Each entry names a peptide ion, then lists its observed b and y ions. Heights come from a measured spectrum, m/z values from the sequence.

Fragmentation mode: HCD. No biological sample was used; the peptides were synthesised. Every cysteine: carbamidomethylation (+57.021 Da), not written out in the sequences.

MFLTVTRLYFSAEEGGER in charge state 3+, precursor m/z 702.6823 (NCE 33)
175.119[14] <y1>, 279.116[38] <b2>, 361.183[1] <y3>, 392.200[7] <b3>, 418.204[19] <y4>
425.236[3] <b7++>, 493.248[1] <b4>, 547.247[15] <y5>, 676.290[12] <y6>, 693.364[1] <b6>
707.341[3] <y12++>, 747.327[10] <y7>, 757.865[21] <y13++>, 807.400[26] <y14++>, 834.359[18] <y8>
857.923[82] <y15++>, 914.465[100] <y16++>, 962.549[5] <b8>, 981.427[13] <y9>, 988.000[31] <y17++>
1125.613[4] <b9>, 1144.491[5] <y10>, 1257.575[2] <y11>

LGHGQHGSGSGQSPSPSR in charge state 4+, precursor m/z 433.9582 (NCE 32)
175.119[12] <y1>, 180.106[9] <y3++>, 262.151[4] <y2>, 272.148[33] <y5++>, 308.172[15] <b3>
315.659[6] <b6++>, 315.664[6] <y6++>, 344.170[5] <b7++>, 359.204[79] <y3>, 416.196[12] <b9++>
446.236[47] <y4>, 459.712[15] <b10++>, 488.223[31] <b11++>, 543.289[100] <y5>, 552.253[26] <b12++>
552.257[26] <y12++>, 595.768[11] <b13++>, 630.311[21] <b6>, 630.321[21] <y6>, 975.439[10] <b11>

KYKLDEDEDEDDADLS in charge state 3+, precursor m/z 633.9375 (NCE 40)
106.050[100] <y1>, 219.134[37] <y2>, 292.166[38] <b2>, 420.261[18] <b3>, 446.724[22] <b7++>
533.345[13] <b4>, 568.759[49] <b9++>, 648.372[27] <b5>, 690.794[23] <b11++>, 748.307[15] <b12++>
777.414[21] <b6>, 892.441[25] <b7>, 1136.511[18] <b9>

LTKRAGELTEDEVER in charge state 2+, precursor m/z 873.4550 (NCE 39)
175.119[100] <y1>, 215.139[8] <b2>, 304.162[12] <y2>, 378.722[2] <b7++>, 403.230[31] <y3>
435.264[1] <b8++>, 485.788[4] <b9++>, 499.335[15] <b4>, 532.273[75] <y4>, 550.309[3] <b10++>
570.372[2] <b5>, 607.822[19] <b11++>, 627.394[4] <b6>, 647.299[21] <y5>, 672.344[7] <b12++>
702.342[6] <y12++>, 756.436[21] <b7>, 766.389[7] <y13++>, 776.342[7] <y6>, 869.520[6] <b8>
877.390[16] <y7>, 970.568[2] <b9>, 990.474[21] <y8>, 1099.611[9] <b10>, 1119.516[4] <y9>
1176.538[29] <y10>, 1214.638[42] <b11>, 1247.575[38] <y11>, 1343.680[17] <b12>, 1442.749[1] <b13>
1571.791[5] <b14>

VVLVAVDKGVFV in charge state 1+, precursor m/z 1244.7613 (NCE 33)
199.144[50] <b2>, 312.228[100] <b3>, 411.297[43] <b4>, 482.334[91] <b5>, 549.340[30] <y5>
581.402[21] <b6>, 664.366[17] <y6>, 696.429[10] <b7>, 763.435[8] <y7>, 824.524[4] <b8>
834.472[9] <y8>, 881.545[56] <b9>, 980.614[31] <b10>, 1127.682[5] <b11>

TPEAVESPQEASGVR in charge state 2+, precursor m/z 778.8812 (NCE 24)
175.119[5] <y1>, 199.108[16] <b2>, 274.187[1] <y2>, 328.150[19] <b3>, 331.209[5] <y3>
399.187[45] <b4>, 418.241[8] <y4>, 465.736[1] <y9++>, 489.278[8] <y5>, 498.256[57] <b5>
530.257[1] <y10++>, 579.791[1] <y11++>, 618.321[4] <y6>, 627.298[47] <b6>, 679.831[6] <y13++>
714.330[26] <b7>, 728.357[29] <y14++>, 746.379[2] <y7>, 843.432[70] <y8>, 930.464[79] <y9>
939.442[2] <b9>, 1059.506[100] <y10>, 1068.484[4] <b10>, 1139.521[3] <b11>, 1158.575[42] <y11>
1226.554[2] <b12>, 1229.612[21] <y12>, 1358.655[12] <y13>, 1382.643[3] <b14>

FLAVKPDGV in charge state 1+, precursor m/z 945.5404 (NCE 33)
261.160[55] <b2>, 290.135[3] <y3>, 332.197[100] <b3>, 387.187[26] <y4>, 431.265[10] <b4>
515.282[20] <y5>, 771.440[2] <b7>